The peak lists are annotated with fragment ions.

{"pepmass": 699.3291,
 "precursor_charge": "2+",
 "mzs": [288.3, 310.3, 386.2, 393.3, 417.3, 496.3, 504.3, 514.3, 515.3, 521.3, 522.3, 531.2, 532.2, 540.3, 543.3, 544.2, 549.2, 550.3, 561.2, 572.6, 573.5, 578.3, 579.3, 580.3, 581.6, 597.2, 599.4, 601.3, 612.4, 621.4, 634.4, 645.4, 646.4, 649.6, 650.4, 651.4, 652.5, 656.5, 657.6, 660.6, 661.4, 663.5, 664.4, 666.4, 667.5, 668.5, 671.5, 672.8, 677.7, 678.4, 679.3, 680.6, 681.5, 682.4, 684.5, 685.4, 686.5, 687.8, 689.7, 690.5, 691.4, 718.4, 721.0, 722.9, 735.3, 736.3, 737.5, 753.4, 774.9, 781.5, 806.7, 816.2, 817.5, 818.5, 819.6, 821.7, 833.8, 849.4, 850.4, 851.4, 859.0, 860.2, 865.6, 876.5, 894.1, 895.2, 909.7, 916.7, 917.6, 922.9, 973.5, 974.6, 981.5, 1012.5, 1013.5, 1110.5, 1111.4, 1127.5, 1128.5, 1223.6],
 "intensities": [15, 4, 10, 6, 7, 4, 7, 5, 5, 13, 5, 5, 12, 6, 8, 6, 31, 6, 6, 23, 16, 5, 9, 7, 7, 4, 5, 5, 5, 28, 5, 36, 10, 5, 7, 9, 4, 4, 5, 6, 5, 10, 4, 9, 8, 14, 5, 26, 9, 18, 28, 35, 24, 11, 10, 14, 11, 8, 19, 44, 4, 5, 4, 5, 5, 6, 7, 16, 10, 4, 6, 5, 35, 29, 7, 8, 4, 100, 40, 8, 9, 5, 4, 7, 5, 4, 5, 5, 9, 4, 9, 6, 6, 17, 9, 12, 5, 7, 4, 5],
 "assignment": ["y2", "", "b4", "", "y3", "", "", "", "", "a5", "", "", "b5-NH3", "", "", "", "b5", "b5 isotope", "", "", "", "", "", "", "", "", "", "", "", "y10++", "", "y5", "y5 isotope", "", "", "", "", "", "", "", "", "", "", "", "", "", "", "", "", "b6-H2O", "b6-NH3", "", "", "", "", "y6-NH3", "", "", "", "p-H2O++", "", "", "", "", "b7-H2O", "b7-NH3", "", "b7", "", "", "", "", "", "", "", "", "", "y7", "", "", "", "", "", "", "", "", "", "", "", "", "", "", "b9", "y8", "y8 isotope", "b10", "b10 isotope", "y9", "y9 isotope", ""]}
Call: GVNDYFGPMEIR - very strong, 99%
Mods: none
Calculated monoisotopic mass: 1396.6445 Da
Precursor error: -0.6 ppm
Matched intensity: 41%
Cleavages seen: 7 of 11
Observed mass: 1396.644 Da

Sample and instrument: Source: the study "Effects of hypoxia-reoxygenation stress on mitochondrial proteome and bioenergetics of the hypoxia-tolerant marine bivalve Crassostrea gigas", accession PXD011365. This sample is of Magallana gigas origin. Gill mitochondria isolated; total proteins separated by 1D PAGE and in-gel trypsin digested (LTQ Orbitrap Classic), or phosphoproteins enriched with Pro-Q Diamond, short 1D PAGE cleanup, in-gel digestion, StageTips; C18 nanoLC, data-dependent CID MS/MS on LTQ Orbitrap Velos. Conditions of this sample: material: gill mitochondria; extract: phosphoprotein-enriched mitochondrial proteins. Digestion protease: trypsin. Expect fragment mass errors of up to 0.5 m/z.